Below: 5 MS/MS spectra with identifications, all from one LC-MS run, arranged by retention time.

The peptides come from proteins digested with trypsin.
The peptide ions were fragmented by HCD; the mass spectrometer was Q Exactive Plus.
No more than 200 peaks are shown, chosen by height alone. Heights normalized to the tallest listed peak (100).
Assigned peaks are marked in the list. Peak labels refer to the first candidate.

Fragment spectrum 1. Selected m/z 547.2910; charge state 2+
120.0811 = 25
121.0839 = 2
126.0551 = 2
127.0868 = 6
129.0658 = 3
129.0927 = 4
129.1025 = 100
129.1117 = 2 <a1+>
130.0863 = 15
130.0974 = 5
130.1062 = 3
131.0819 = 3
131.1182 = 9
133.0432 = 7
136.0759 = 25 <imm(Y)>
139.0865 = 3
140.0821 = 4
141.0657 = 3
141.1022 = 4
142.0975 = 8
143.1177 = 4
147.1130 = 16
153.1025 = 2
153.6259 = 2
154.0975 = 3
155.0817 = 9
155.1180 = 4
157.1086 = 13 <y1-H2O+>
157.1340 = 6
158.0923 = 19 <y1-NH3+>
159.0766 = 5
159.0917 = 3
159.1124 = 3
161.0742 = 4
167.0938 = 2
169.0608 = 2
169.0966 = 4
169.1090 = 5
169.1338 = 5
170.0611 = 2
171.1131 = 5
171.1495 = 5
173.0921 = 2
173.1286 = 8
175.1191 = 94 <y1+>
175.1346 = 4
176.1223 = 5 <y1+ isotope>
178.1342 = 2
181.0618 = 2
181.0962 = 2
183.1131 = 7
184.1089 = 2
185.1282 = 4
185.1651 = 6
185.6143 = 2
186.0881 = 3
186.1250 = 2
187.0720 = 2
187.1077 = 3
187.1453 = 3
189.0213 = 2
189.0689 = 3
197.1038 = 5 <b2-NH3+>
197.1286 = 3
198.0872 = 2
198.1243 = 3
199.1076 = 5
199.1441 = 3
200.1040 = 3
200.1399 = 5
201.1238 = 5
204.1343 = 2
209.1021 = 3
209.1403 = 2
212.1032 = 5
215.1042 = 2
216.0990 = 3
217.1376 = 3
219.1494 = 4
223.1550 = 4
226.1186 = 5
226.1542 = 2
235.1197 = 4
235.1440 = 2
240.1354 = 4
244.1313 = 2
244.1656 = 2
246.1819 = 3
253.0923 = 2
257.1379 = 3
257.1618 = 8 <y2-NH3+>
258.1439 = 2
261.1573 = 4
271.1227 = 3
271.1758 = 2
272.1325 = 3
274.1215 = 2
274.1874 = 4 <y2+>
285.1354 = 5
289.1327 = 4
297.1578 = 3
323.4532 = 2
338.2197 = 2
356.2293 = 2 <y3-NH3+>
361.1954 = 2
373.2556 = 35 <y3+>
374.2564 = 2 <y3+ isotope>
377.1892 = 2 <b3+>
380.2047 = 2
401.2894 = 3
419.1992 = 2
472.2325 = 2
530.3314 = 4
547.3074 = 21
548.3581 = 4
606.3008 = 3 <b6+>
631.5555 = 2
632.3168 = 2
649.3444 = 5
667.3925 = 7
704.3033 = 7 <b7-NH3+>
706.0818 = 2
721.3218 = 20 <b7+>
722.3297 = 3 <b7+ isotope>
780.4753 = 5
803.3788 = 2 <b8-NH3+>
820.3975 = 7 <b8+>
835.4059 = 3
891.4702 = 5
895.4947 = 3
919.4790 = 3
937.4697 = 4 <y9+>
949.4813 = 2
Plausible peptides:
  RGYSAADVVR, probability 0.98
Observed mass: 1092.567 Da | Order not shown by the fragments: G2-Y3, S4-A6

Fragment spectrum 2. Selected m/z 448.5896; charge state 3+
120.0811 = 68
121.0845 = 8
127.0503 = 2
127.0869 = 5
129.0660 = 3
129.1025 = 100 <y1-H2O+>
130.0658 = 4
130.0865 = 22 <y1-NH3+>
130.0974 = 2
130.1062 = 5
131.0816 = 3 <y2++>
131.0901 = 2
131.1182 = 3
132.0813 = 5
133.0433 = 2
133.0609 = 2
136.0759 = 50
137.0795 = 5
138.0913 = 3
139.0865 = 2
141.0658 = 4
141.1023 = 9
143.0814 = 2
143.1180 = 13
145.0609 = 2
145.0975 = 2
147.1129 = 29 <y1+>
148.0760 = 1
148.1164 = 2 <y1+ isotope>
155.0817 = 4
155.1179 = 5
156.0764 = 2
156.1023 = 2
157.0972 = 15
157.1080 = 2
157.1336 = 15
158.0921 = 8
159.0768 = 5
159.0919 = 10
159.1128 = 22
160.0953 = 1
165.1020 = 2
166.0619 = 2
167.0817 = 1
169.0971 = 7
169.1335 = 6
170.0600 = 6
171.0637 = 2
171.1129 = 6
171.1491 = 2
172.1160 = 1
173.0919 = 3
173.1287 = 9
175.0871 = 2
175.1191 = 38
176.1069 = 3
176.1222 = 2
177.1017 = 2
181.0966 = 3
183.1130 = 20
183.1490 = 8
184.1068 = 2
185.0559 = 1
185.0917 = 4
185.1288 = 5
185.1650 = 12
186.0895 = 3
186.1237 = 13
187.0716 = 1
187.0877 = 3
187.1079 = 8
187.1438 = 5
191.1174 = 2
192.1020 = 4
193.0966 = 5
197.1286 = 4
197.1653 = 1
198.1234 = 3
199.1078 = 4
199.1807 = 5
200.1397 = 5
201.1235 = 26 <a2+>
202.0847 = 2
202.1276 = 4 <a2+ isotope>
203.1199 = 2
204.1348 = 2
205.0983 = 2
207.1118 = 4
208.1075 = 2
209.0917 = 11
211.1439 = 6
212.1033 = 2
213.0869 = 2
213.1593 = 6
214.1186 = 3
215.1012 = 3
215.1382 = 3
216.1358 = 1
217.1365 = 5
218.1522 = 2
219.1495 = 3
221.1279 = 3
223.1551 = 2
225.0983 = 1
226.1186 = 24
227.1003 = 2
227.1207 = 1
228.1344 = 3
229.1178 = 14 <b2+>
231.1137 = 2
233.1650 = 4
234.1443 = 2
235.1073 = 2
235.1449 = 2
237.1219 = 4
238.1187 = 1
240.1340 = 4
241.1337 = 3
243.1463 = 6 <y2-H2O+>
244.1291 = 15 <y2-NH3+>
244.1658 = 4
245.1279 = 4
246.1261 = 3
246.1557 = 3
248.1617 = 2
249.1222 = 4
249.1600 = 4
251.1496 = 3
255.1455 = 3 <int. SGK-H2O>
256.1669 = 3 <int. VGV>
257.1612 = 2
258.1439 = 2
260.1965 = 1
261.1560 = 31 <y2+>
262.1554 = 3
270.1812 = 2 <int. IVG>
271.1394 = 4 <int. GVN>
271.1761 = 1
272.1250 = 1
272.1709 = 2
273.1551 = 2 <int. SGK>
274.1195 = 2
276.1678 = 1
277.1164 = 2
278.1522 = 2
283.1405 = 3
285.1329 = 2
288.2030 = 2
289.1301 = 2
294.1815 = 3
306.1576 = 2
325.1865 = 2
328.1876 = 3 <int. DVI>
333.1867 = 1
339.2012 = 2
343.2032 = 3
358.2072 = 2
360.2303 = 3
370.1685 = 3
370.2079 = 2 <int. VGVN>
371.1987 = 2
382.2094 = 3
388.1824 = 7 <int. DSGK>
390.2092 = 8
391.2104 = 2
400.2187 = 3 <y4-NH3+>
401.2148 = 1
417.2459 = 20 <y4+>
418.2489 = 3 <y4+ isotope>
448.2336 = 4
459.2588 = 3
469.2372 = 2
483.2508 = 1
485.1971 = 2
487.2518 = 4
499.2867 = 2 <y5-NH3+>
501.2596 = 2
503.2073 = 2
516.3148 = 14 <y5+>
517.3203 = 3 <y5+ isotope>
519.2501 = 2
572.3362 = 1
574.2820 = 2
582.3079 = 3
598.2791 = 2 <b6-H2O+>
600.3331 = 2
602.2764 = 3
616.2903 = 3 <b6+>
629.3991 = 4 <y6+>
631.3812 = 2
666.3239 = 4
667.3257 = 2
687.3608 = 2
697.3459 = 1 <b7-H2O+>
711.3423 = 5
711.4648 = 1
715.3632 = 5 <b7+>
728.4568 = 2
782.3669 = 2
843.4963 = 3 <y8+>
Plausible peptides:
  IDSGKDVIVGVNK, probability 0.99
Observed mass: 1342.747 Da | Order not shown by the fragments: I1-D2, S3-K5, G10-V11

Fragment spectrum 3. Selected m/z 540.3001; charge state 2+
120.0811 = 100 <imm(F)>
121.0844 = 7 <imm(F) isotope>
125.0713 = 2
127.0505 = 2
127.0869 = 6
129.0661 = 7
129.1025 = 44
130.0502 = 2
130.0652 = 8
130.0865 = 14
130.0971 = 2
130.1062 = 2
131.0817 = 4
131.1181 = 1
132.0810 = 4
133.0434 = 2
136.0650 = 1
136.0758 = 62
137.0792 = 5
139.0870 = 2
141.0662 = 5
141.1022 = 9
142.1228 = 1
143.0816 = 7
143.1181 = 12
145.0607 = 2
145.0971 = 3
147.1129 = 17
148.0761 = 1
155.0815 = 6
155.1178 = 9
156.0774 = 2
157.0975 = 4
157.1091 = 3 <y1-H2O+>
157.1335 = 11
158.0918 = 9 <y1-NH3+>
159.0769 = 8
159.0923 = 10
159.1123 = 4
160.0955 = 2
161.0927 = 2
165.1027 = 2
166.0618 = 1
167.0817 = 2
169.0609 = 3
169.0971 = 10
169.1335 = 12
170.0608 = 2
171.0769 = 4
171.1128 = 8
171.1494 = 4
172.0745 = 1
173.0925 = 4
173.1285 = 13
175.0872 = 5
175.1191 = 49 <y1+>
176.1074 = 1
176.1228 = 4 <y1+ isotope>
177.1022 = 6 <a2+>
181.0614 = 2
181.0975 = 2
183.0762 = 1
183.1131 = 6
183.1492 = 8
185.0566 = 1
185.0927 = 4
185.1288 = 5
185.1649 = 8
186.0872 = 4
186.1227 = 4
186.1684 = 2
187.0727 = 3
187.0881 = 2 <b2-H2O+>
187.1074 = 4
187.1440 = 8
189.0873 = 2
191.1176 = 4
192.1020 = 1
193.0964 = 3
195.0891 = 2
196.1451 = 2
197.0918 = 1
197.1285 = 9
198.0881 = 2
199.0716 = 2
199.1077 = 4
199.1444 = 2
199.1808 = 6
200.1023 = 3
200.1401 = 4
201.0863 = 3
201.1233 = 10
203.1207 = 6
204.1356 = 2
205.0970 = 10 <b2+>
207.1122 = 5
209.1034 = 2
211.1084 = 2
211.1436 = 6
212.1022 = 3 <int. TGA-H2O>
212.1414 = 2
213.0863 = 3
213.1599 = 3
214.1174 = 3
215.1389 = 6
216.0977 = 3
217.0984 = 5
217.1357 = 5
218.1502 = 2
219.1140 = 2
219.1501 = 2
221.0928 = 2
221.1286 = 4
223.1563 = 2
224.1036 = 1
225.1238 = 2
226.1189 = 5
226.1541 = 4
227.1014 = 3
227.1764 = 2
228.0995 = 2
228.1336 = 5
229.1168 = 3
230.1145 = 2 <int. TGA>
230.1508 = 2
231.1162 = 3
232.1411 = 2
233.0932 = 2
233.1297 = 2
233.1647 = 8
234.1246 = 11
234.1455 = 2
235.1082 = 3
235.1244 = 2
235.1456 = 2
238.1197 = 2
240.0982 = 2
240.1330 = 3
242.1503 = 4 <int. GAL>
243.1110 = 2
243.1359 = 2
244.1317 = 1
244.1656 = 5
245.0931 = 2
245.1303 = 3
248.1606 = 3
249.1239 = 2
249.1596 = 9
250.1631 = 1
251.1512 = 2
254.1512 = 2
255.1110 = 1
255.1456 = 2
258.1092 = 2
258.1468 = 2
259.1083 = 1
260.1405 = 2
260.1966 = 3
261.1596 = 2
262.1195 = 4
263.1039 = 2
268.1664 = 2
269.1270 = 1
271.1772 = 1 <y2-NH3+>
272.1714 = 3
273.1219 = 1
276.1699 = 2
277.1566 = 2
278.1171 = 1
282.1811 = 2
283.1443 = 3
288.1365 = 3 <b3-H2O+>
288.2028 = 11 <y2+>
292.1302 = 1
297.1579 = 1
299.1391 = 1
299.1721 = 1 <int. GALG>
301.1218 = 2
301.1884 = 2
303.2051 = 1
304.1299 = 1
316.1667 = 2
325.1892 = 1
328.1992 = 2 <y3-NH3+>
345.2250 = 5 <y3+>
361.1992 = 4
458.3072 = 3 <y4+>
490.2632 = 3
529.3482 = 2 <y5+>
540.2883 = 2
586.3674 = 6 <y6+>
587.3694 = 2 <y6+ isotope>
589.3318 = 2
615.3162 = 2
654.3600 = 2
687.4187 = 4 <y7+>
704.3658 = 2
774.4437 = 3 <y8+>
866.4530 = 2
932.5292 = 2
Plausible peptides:
  FGTSTGALGIR, probability 0.90
Observed mass: 1078.586 Da | Order not shown by the fragments: F1-G2

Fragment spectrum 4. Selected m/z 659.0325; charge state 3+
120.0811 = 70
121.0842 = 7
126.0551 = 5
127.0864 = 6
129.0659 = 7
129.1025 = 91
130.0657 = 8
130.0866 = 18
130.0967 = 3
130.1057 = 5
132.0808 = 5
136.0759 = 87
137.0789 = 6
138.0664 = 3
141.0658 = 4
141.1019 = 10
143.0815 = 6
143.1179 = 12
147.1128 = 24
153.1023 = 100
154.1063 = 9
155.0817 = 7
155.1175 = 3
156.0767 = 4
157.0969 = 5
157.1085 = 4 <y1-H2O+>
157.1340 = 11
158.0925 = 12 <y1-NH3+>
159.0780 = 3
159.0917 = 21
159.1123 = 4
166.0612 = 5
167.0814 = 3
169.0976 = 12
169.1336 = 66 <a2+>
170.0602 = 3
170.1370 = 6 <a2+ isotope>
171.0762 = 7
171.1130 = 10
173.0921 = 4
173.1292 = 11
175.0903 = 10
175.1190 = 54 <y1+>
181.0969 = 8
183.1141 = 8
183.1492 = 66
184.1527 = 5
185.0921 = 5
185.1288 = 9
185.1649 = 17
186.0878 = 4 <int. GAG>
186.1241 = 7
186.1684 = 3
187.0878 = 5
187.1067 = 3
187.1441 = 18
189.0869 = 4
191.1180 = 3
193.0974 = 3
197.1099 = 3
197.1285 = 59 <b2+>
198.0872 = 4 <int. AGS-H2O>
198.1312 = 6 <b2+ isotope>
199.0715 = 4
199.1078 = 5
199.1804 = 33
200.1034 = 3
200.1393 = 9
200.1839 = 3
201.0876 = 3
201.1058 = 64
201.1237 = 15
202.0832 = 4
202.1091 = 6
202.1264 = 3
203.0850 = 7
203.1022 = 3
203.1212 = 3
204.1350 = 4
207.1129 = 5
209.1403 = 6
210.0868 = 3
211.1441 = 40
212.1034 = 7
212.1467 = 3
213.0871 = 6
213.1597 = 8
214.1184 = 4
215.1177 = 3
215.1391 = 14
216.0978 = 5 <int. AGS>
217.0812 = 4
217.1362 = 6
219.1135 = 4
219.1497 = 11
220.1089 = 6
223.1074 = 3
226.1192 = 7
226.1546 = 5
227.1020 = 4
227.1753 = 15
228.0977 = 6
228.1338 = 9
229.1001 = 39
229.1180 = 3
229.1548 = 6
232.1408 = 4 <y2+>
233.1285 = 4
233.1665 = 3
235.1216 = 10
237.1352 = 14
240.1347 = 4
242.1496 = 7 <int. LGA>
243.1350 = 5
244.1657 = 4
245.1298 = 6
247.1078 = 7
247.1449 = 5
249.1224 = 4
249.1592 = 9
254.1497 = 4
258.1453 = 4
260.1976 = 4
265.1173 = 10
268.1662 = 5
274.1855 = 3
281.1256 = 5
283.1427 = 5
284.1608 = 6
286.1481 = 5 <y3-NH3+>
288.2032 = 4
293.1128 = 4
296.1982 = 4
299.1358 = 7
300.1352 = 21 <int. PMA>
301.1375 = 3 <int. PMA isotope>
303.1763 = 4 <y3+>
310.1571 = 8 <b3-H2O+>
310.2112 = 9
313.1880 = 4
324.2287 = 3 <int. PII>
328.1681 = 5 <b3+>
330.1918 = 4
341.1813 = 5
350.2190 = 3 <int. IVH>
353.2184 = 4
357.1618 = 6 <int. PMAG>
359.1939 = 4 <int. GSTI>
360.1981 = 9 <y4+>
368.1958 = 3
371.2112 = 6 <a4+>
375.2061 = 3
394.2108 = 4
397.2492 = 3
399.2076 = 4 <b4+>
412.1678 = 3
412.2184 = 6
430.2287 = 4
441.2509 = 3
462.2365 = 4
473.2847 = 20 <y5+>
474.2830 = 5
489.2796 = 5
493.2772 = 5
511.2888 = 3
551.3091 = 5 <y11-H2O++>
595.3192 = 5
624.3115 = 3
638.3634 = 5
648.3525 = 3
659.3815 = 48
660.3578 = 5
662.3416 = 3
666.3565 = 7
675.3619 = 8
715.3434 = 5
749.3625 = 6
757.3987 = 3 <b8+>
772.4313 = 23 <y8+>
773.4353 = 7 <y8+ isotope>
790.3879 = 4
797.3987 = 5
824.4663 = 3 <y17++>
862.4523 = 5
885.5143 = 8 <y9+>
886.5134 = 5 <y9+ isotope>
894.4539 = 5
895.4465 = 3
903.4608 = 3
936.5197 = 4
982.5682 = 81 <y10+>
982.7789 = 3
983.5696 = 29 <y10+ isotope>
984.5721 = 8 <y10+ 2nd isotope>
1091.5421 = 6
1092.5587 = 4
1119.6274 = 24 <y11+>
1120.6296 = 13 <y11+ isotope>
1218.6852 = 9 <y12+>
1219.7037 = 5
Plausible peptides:
  VPMAGSTIVHPIIGELGAGR, probability 0.99
Observed mass: 1974.076 Da | Order not shown by the fragments: V1-P2, G5-I8, I13-E15

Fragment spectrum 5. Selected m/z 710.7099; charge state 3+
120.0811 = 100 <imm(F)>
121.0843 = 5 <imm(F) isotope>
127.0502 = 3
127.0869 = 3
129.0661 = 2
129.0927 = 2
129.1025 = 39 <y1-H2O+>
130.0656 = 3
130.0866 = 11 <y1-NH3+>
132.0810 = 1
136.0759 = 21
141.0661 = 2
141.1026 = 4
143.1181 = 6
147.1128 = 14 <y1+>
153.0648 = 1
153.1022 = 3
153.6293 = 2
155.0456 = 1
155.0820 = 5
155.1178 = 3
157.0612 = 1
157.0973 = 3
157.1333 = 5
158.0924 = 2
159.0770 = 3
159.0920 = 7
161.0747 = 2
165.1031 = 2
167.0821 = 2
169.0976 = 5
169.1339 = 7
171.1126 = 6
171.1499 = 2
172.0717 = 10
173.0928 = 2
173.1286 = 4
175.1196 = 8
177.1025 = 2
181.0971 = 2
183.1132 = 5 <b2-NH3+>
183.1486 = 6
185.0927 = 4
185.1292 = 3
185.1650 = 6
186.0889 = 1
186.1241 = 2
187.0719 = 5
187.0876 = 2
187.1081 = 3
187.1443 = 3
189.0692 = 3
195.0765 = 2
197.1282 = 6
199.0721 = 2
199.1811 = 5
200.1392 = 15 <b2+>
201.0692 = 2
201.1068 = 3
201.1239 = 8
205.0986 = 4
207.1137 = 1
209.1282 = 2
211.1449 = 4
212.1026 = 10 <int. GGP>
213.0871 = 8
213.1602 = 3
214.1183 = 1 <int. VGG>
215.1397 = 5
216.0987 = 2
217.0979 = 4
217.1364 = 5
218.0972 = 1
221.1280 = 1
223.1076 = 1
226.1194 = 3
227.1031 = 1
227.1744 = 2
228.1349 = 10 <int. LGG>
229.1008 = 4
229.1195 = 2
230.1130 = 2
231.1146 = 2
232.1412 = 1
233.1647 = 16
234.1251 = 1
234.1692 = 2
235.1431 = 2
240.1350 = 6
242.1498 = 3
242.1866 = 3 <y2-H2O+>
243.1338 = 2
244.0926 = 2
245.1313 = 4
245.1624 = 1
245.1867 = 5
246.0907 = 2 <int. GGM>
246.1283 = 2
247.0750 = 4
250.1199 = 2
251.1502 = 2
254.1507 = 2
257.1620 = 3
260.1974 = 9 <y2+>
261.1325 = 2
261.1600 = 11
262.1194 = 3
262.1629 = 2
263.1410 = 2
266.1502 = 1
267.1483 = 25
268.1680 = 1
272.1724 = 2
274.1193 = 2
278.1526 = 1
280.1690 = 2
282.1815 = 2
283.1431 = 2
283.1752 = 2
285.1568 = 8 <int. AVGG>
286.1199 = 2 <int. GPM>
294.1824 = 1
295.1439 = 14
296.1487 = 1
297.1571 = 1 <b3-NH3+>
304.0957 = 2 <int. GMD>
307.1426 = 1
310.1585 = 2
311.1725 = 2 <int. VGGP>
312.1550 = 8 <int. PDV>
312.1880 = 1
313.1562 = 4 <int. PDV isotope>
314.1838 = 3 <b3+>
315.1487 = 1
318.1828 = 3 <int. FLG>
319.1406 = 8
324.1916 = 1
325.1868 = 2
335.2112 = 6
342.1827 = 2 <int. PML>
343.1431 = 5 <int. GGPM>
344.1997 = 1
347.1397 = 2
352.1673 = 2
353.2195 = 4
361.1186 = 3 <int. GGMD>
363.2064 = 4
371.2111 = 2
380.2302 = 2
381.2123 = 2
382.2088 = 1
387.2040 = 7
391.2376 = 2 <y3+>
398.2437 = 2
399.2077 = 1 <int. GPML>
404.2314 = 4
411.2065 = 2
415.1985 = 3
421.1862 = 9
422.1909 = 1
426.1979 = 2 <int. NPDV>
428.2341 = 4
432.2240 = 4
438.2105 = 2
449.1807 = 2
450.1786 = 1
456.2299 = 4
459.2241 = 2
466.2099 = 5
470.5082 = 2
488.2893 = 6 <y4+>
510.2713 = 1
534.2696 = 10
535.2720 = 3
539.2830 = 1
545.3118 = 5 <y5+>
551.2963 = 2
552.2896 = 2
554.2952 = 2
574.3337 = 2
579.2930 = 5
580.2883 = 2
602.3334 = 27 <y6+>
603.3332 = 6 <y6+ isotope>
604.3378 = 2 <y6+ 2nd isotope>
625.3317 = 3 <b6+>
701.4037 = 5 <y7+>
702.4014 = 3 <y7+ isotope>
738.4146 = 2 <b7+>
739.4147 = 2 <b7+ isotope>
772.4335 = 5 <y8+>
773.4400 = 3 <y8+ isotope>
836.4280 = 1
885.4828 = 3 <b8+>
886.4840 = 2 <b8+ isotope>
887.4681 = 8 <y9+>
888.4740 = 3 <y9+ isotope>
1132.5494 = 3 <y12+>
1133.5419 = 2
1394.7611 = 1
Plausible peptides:
  AKNPDVIFLGGMDAVGGPMLK, probability 0.99
Observed mass: 2129.108 Da | Order not shown by the fragments: A1-K2, P4-V6, G10-M12